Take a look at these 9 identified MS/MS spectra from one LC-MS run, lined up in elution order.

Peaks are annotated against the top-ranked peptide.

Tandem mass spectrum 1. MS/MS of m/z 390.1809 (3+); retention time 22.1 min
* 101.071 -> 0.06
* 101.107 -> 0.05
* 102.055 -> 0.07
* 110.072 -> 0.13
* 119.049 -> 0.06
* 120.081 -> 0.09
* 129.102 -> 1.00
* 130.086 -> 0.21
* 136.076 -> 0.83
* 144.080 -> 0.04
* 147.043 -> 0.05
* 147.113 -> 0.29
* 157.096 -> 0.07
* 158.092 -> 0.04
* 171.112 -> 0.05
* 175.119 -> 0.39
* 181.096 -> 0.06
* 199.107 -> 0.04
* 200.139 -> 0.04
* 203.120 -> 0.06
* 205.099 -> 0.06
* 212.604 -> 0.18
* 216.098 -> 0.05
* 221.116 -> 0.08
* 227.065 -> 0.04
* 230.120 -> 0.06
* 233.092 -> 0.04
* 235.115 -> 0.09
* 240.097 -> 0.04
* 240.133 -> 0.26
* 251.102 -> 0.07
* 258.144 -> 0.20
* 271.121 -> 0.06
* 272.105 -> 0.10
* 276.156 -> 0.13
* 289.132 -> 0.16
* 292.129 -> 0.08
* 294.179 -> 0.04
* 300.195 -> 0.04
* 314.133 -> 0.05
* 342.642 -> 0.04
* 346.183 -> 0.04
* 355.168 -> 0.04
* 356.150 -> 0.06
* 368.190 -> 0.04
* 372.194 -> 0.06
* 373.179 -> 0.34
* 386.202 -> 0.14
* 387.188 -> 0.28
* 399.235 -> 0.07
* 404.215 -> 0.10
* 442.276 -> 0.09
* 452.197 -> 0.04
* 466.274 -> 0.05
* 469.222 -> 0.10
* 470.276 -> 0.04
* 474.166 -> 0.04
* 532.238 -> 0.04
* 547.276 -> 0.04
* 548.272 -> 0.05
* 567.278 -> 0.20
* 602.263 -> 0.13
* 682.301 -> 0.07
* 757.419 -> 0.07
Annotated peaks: 147.11 y1 | 276.16 y2 | 404.22 y3 | 567.28 y4 | 682.30 y5 | 289.13 b2 | 602.26 b5 | 129.10 y1-H2O | 130.09 y1-NH3 | 258.14 y2-H2O | 386.20 y3-H2O | 387.19 y3-NH3 | 271.12 b2-H2O | 272.11 b2-NH3 | 469.22 b4-H2O | 235.12 b4-H2O^2+ | 101.11 a1 | 171.11 internal PT-CO | 181.10 internal PT-H2O | 199.11 internal PT | 292.13 internal YQ | 314.13 internal PTD | 474.17 internal C[+57.0215]PTD | 101.07 immonium Q | 102.06 immonium E | 136.08 immonium Y
ID: KC[+57.0215]PTDYQEK [almost certain]
Theoretical neutral mass: 1167.5230 Da; Organism: Mus musculus

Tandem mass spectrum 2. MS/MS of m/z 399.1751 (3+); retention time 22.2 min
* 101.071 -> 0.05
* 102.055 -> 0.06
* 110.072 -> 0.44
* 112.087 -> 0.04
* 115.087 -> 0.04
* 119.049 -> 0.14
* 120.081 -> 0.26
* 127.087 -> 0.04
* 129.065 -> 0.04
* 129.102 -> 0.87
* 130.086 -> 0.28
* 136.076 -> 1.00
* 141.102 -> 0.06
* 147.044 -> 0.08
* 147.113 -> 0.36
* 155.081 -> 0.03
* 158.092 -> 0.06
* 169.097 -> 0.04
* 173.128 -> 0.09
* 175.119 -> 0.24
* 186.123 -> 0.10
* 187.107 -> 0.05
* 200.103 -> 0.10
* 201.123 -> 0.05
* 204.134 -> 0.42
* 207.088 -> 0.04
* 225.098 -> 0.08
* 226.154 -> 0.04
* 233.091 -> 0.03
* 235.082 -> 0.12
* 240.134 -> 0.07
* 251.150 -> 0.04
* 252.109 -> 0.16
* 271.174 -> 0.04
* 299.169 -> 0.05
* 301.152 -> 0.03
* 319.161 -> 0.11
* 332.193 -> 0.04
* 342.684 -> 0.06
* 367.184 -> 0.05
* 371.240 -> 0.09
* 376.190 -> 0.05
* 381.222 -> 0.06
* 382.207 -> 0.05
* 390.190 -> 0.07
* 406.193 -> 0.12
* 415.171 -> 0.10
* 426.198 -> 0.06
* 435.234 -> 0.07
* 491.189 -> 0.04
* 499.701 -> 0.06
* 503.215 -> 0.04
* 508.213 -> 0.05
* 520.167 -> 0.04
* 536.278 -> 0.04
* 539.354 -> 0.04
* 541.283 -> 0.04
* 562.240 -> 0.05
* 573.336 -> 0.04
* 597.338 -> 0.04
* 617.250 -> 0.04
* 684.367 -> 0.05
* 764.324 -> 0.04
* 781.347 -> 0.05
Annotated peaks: 147.11 y1 | 204.13 y2 | 319.16 y3 | 406.19 y4 | 781.35 y7 | 415.17 b3 | 562.24 b4 | 129.10 y1-H2O | 130.09 y1-NH3 | 186.12 y2-H2O | 187.11 y2-NH3 | 301.15 y3-H2O | 252.11 y5-NH3^2+ | 617.25 y6-NH3 | 764.32 y7-NH3 | 508.21 y9-NH3^2+ | 110.07 immonium H | 120.08 immonium F | 136.08 immonium Y
ID: YNHFNNSDGK [almost certain]
Theoretical neutral mass: 1194.5054 Da; Organism: Mus musculus

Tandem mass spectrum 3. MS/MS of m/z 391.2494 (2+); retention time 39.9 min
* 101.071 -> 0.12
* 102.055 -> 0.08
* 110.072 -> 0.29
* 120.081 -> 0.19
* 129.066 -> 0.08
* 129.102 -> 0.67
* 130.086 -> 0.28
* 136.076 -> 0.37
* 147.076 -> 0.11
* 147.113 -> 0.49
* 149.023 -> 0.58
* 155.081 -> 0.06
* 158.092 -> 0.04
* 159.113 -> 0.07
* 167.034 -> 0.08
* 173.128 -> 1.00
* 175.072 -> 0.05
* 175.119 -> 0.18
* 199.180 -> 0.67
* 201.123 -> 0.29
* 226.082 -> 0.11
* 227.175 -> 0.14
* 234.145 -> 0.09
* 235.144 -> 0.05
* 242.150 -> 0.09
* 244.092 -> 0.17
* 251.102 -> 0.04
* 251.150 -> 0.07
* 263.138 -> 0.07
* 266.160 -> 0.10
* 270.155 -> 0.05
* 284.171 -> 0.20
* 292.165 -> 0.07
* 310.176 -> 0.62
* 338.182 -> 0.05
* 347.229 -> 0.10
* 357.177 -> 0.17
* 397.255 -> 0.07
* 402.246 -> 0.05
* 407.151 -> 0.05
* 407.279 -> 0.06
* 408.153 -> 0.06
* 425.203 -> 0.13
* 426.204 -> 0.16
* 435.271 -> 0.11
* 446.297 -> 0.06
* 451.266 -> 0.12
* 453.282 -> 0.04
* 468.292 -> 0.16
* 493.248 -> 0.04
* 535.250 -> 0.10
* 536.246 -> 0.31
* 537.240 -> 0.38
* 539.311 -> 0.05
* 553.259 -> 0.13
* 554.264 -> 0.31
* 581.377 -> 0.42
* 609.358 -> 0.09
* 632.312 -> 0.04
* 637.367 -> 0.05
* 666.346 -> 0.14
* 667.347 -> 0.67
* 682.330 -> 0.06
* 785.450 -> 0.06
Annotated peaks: 147.11 y1 | 284.17 y2 | 397.26 y3 | 468.29 y4 | 581.38 y5 | 201.12 b2 | 129.10 y1-H2O | 130.09 y1-NH3 | 266.16 y2-H2O | 451.27 y4-NH3 | 173.13 a2 | 435.27 internal IALH | 110.07 immonium H
ID: TVIALHK [almost certain]
Theoretical neutral mass: 780.4858 Da; Organism: Mus musculus

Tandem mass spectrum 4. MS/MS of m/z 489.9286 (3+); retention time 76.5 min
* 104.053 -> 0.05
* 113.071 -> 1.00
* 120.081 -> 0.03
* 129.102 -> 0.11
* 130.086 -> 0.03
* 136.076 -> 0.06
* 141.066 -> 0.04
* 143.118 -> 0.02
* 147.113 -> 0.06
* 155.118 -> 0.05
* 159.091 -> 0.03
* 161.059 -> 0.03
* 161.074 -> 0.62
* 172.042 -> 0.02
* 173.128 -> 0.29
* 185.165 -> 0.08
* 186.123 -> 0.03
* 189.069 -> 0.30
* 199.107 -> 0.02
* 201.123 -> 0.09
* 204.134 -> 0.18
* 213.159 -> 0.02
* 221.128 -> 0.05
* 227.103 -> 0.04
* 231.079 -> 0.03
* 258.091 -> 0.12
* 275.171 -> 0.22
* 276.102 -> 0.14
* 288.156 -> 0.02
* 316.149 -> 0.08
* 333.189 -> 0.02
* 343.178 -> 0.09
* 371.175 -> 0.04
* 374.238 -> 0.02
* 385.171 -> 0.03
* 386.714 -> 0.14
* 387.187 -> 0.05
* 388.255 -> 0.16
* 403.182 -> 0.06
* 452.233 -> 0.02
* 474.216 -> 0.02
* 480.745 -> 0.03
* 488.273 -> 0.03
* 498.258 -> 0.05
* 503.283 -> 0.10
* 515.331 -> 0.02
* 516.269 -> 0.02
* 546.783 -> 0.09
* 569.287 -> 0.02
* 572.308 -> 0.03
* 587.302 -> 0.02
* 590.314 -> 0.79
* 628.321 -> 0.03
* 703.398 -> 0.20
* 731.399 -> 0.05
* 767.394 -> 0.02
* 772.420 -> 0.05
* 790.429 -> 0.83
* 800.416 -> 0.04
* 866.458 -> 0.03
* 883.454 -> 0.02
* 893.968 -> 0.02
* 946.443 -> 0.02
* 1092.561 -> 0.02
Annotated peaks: 147.11 y1 | 767.39 y6 | 866.46 y7 | 498.26 y8^2+ | 1092.56 y9 | 546.78 y9^2+ | 628.32 y10^2+ | 452.23 y11^3+ | 213.16 b2 | 129.10 y1-H2O | 130.09 y1-NH3 | 185.17 a2 | 120.08 immonium F | 136.08 immonium Y
ID: LVYPEVEESKFK [highly likely]
Theoretical neutral mass: 1466.7657 Da; Organism: Mus musculus
Probable second peptide in the scan: GMSISDLAGK, 2+, precursor 489.75. Ions: 189.07 b2 | 204.13 y2 | 275.17 y3 | 276.10 b3 | 388.26 y4 | 503.28 y5 | 590.31 y6 | 703.40 y7 | 790.43 y8

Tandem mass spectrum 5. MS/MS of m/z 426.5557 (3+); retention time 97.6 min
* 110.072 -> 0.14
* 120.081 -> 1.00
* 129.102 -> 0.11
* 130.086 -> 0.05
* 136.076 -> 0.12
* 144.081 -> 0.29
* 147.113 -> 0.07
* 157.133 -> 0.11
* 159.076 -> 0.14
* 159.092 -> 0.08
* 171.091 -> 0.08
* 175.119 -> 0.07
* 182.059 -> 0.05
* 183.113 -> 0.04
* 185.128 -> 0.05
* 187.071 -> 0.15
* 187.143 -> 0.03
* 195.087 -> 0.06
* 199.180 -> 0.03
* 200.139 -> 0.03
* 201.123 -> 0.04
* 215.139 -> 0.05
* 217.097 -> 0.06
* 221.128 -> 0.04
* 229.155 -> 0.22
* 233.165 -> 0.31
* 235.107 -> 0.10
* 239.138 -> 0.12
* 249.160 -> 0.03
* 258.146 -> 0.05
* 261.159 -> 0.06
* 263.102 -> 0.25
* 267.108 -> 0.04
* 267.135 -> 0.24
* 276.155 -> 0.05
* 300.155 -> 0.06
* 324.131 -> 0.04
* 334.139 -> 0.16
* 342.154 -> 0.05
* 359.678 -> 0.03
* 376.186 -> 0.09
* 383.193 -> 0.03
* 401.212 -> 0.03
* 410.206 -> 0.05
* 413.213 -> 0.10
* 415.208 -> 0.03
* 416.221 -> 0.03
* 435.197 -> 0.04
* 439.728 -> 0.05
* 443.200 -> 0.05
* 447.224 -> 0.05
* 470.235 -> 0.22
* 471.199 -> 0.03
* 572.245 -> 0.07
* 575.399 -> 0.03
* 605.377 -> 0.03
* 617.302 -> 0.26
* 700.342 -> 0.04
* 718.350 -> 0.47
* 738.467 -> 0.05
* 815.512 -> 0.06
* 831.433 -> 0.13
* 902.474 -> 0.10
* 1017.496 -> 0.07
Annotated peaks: 147.11 y1 | 276.16 y2 | 413.21 y3 | 470.24 y4 | 617.30 y5 | 718.35 y6 | 359.68 y6^2+ | 831.43 y7 | 416.22 y7^2+ | 902.47 y8 | 1017.50 y9 | 261.16 b2 | 376.19 b3 | 447.22 b4 | 129.10 y1-H2O | 130.09 y1-NH3 | 258.15 y2-H2O | 700.34 y6-H2O | 233.17 a2 | 157.13 internal AL-CO | 159.08 internal DA-CO | 185.13 internal AL | 187.07 internal DA | 187.14 internal LT-CO | 195.09 internal GH | 215.14 internal LT | 235.11 internal FD-CO | 263.10 internal FD | 267.11 internal HE | 300.16 internal DAL | 324.13 internal GHE | 334.14 internal FDA | 342.15 internal FGH | 443.20 internal TFGH | 471.20 internal FGHE | 110.07 immonium H | 120.08 immonium F
ID: LFDALTFGHEK [almost certain]
Theoretical neutral mass: 1276.6452 Da; Organism: Mus musculus

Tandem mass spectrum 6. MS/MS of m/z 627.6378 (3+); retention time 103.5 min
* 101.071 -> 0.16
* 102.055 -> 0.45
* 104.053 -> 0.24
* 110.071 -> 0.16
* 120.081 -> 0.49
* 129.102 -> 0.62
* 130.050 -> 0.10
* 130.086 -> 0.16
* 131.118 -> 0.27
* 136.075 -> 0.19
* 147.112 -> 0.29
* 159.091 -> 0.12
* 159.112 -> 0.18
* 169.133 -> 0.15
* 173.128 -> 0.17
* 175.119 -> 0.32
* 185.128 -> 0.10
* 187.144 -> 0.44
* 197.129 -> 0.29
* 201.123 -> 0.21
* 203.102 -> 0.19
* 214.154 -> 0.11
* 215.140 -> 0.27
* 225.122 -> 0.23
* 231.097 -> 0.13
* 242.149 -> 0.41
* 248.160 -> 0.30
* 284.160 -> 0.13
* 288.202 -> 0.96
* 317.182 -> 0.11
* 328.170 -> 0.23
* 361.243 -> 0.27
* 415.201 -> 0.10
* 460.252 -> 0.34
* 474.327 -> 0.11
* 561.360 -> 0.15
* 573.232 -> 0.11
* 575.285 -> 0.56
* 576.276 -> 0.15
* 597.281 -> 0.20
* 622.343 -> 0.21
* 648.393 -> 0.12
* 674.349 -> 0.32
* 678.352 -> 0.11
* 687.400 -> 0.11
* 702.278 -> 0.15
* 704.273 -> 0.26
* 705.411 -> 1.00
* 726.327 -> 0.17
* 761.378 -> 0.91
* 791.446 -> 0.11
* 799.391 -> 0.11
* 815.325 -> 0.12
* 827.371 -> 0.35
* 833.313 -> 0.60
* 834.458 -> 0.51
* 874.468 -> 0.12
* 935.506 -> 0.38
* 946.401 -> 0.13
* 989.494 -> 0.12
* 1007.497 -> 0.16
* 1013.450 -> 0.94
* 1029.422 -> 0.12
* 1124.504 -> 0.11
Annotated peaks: 147.11 y1 | 248.16 y2 | 361.24 y3 | 474.33 y4 | 561.36 y5 | 648.39 y6 | 705.41 y7 | 834.46 y8 | 935.51 y9 | 328.17 b3 | 415.20 b4 | 704.27 b6 | 833.31 b7 | 946.40 b8 | 129.10 y1-H2O | 130.09 y1-NH3 | 687.40 y7-H2O | 284.16 internal PVS | 573.23 internal PVSC[+57.0215]E | 702.28 internal PVSC[+57.0215]EE | 102.06 immonium E | 104.05 immonium M
ID: MPVSC[+57.0215]EELTEGSSLLTK [almost certain]
Theoretical neutral mass: 1879.8907 Da; Organism: Mus musculus
Probable second peptide in the scan: FKDLSSIDTLSVDGDIR, 3+, precursor 627.66. Ions: 175.12 y1 | 288.20 y2 | 460.25 y4 | 674.35 y6 | 761.38 y7 | 874.47 y8 | 1007.50 b9

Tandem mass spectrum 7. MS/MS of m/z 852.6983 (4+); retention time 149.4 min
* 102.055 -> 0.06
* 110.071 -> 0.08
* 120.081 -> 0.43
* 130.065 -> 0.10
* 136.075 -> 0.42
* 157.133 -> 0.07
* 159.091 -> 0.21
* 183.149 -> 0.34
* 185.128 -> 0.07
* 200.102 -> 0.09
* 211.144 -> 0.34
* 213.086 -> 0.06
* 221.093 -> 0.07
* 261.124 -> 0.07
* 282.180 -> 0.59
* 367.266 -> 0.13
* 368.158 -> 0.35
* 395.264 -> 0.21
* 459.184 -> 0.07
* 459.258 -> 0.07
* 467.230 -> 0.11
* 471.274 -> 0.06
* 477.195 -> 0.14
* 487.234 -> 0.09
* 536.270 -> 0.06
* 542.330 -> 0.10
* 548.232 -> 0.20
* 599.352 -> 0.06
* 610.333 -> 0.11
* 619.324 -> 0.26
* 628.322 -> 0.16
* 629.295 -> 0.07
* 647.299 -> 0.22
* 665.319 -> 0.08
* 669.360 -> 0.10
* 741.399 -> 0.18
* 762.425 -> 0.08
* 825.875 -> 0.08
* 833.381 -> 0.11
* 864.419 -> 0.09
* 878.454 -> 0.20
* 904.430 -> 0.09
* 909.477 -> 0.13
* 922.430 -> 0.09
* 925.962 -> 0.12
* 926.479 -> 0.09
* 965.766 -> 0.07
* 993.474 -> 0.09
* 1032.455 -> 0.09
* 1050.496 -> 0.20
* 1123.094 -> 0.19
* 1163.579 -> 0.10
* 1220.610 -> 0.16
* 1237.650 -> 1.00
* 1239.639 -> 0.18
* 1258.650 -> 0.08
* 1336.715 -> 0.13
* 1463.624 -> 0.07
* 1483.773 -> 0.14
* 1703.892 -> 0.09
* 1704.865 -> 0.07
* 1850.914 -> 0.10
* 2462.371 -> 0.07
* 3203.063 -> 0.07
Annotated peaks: 628.32 y5 | 741.40 y6 | 878.45 y7 | 1237.65 y10 | 619.32 y10^2+ | 1336.72 y11 | 1483.77 y12 | 1703.89 y14 | 1850.91 y15 | 925.96 y15^2+ | 1123.09 y19^2+ | 665.32 b6 | 922.43 b8 | 993.47 b9 | 1050.50 b10 | 1163.58 b11 | 1220.61 y10-NH3 | 213.09 b2-H2O | 477.20 b4-H2O | 548.23 b5-H2O | 647.30 b6-H2O | 833.38 b7-H2O | 904.43 b8-H2O | 102.06 a1 | 157.13 internal LA-CO | 183.15 internal IP-CO | 185.13 internal LA | 200.10 internal AAG | 211.14 internal IP | 221.09 internal GY | 261.12 internal PY | 282.18 internal PLA | 368.16 internal FGY | 395.26 internal IPLA | 459.26 internal VPYV | 467.23 internal GYFV | 542.33 internal PLALF | 599.35 internal PLALFG | 610.33 internal PYVHL | 110.07 immonium H | 120.08 immonium F | 136.08 immonium Y | 159.09 immonium W
ID: ETTYAVWAAGIPLALFGYFVPYVHLMNHVK [highly likely]
Theoretical neutral mass: 3406.7577 Da; Organism: Mus musculus

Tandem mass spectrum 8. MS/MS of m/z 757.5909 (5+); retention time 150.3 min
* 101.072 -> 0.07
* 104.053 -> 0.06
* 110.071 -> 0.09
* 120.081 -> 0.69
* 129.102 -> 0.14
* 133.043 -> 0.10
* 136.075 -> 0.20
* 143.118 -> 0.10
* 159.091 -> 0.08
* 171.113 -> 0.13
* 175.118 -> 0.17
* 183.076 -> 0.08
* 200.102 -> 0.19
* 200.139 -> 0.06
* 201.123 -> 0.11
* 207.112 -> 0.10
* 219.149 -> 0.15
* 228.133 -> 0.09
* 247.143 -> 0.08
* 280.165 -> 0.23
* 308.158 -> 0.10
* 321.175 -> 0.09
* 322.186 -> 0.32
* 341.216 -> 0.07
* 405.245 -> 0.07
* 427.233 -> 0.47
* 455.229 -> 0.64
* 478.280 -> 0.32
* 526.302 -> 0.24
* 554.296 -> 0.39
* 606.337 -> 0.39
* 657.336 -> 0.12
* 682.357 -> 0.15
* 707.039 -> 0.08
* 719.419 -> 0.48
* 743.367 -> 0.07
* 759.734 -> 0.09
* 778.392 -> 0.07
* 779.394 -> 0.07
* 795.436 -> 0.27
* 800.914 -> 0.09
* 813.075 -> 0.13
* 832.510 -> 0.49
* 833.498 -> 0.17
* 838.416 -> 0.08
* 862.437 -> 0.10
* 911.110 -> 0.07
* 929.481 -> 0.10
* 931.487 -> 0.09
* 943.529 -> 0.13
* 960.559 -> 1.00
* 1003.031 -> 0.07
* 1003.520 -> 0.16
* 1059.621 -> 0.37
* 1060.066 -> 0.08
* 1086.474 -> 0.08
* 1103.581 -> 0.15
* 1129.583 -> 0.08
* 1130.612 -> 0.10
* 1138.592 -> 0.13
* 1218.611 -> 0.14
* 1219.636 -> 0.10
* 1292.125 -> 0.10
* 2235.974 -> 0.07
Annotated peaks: 175.12 y1 | 657.34 y5 | 800.91 y13^2+ | 929.48 y16^2+ | 1138.59 y20^2+ | 1218.61 y21^2+ | 200.10 b2 | 1129.58 y20-H2O^2+ | 183.08 b2-NH3 | 101.07 immonium Q | 110.07 immonium H | 120.08 immonium F | 133.04 immonium C(cam) | 136.08 immonium Y
ID: AQLGAVVAVASSFFC[+57.0215]ASLFSAVHKIEEGHIGVYYR [highly likely]
Theoretical neutral mass: 3782.9243 Da; Organism: Mus musculus

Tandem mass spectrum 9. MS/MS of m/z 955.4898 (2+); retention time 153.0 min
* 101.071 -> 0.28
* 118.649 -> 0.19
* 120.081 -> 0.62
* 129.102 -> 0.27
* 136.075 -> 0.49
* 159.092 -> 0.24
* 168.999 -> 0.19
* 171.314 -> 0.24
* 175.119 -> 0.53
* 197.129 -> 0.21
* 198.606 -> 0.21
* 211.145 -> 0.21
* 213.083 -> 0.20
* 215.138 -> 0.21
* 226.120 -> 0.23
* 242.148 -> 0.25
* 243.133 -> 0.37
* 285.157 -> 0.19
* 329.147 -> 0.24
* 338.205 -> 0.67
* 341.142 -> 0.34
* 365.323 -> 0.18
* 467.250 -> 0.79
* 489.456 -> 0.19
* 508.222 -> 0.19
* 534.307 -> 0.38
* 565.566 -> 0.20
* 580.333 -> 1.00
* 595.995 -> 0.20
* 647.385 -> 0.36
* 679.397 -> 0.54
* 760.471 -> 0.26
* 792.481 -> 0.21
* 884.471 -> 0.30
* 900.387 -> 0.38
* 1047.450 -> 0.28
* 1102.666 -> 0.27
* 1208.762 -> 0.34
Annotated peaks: 900.39 y8 | 1047.45 y9 | 338.21 b3 | 467.25 b4 | 580.33 b5 | 679.40 b6 | 792.48 b7 | 129.10 y1-H2O | 197.13 a2 | 215.14 internal LE-CO | 243.13 internal LE | 101.07 immonium Q | 120.08 immonium F | 136.08 immonium Y
ID: [-17.0265]-QILEIVLAFGNYMNSSK [highly likely]
Theoretical neutral mass: 1908.9655 Da; Organism: Mus musculus
Probable second peptide in the scan: LQPQDWTSLEGPLQGLQTLLLM[+15.9949]VLR, 3+, precursor 955.86. Ions: 175.12 y1 | 242.15 b2 | 534.31 y4 | 647.39 y5 | 760.47 y6 | 1102.67 y9

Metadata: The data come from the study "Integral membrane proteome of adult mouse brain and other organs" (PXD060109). organism=Mus musculus. Sample conditions: genotype: wild type; material: spleen; extract: integral membrane fraction (carbonate-extracted); time: adult. Enzyme used for proteolysis: trypsin.